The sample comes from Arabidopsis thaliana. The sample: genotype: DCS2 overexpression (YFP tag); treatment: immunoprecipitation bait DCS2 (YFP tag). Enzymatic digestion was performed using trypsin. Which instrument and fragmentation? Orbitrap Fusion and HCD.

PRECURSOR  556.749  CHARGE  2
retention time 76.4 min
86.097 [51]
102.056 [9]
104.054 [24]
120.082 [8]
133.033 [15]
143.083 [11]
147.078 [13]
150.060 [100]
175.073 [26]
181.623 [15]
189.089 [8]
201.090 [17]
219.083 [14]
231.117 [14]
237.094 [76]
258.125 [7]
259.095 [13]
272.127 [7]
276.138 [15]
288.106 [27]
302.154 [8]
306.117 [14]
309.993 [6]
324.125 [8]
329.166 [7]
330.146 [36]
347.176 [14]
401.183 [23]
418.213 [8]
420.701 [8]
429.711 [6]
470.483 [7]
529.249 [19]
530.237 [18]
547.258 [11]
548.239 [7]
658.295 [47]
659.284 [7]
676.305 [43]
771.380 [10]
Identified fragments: 150.06 [y1+], 237.09 [y2+], 324.13 [y3+], 276.14 [b2+], 347.18 [b3+], 418.21 [b4+], 547.26 [b5+], 676.31 [b6+], 219.08 [y2-H2O+], 306.12 [y3-H2O+], 258.13 [b2-H2O+], 329.17 [b3-H2O+], 330.15 [b3-NH3+], 401.18 [b4-NH3+], 529.25 [b5-H2O+], 658.30 [b6-H2O+], 771.38 [b7-H2O+], 548.24 [precursor-NH3++], 143.08 [AA internal], 147.08 [SS-CO internal], 175.07 [SS internal], 201.09 [AE internal], 259.10 [EE internal], 272.13 [AAE internal], 86.10 [immonium L/I], 102.06 [immonium E], 104.05 [immonium M], 120.08 [immonium F]
ID: QFAAEEISSM (confidence 99%)
Modifications: none; Elemental formula: C47H73N11O18S; Theoretical neutral mass: 1111.4856 Da; Intensity explained: 82%; Bonds covered: 8 of 9; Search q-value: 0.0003; Precursor neutral mass: 1111.483 Da; Termini: one end was not made by the enzyme; Order not shown by the fragments: Q1-F2